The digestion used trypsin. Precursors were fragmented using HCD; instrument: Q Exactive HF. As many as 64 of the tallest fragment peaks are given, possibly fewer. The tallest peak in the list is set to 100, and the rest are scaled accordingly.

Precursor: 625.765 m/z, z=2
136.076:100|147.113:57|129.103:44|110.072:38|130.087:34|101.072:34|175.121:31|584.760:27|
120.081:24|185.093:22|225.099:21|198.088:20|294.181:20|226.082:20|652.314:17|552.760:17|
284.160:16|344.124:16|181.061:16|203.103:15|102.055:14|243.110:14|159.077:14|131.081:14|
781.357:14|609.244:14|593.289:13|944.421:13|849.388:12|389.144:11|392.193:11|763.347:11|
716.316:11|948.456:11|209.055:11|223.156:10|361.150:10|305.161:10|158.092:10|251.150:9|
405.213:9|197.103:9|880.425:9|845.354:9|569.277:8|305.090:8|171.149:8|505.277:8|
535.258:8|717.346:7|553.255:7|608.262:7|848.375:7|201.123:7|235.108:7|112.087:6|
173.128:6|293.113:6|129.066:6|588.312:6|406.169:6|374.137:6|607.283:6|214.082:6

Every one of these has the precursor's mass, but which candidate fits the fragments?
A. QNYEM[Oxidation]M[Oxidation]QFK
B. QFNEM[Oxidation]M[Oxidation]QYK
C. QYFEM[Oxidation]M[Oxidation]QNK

Answer: A
A count of matched b and y ions gives 7 for A, 1 for B and 1 for C.

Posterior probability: 99%
Interpreted peaks:
147.113	y1
294.181	y2
569.277	y4
716.316	y5
845.354	y6
243.110	b2
406.169	b3
129.103	y1-H2O
130.087	y1-NH3
405.213	y3-NH3
505.277	y4-CH4SO
652.314	y5-CH4SO
781.357	y6-CH4SO
944.421	y7-CH4SO
225.099	b2-H2O
226.082	b2-NH3
389.144	b3-NH3
101.072	a1
102.055	immonium E
120.081	immonium F
136.076	immonium Y